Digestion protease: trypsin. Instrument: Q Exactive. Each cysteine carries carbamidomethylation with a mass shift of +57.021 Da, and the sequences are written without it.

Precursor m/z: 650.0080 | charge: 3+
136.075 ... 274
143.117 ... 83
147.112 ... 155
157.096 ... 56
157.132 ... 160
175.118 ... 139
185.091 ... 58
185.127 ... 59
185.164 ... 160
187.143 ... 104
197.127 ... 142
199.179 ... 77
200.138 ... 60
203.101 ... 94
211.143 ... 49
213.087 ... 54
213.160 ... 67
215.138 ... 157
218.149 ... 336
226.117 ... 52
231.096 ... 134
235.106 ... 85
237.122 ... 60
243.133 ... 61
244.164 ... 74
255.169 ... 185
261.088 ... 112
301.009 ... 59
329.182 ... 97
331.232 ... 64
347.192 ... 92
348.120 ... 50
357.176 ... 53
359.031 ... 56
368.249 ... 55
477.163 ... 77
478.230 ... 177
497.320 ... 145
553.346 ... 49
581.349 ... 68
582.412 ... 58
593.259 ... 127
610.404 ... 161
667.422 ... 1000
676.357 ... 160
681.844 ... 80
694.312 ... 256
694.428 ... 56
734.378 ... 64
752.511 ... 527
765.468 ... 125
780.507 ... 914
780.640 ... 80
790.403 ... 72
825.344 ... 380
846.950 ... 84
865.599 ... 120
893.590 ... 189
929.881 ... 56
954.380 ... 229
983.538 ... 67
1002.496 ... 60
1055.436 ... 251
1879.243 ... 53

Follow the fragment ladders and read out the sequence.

The neutral mass of the precursor (m/z 650.0080, 3+) is 1947.002 Da.

y series from the C-terminal end, starting value H2O + H+ (19.018):
y1 147.112: +128.094 = K
y2 218.149: +71.037 = A
y3 347.192: +129.043 = E
y4 478.230: +131.038 = M
y5 593.259: +115.029 = D
y6 694.312: +101.053 = T
y7 825.344: +131.032 = M
y8 954.380: +129.036 = E
y9 1055.436: +101.056 = T
Delta (MH+ - last y): 892.57 = an unassigned stretch

b series from the N-terminal end, starting value H+ (1.007):
b(n) 497.320: +496.313 = an unassigned stretch
b(n) 610.404: +113.084 = L/I
b(n) 667.422: +57.018 = G
b(n) 780.507: +113.085 = L/I
b(n) 893.590: +113.083 = L/I

Sequence with mass gaps: <496.313>LGLLTEMTDMEAK. Each L may be isoleucine.

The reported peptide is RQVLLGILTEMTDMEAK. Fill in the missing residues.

RQVL weighs 496.312, for the gap of 496.313.
The whole peptide comes to 1947.017 Da, against 1947.002 measured.

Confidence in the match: very strong, 99%
Assignments:
| m/z | ion |
|---|---|
| 147.112 | y1 |
| 185.164 | internal-VL-CO |
| 187.143 | internal-LT-CO |
| 197.127 | internal-LT-H2O |
| 200.138 | y2-H2O |
| 203.101 | internal-TE-CO |
| 213.087 | internal-TE-H2O |
| 213.160 | internal-VL |
| 215.138 | internal-LT |
| 218.149 | y2 |
| 231.096 | internal-TE |
| 261.088 | internal-EM |
| 329.182 | y3-H2O |
| 347.192 | y3 |
| 348.120 | internal-MTD |
| 477.163 | internal-EMTD |
| 478.230 | y4 |
| 497.320 | b4 |
| 553.346 | b10-H2O 2+ |
| 593.259 | y5 |
| 610.404 | b5 |
| 667.422 | b6 |
| 694.312 | y6 |
| 752.511 | a7 |
| 780.507 | b7 |
| 825.344 | y7 |
| 865.599 | a8 |
| 893.590 | b8 |
| 954.380 | y8 |
| 1055.436 | y9 |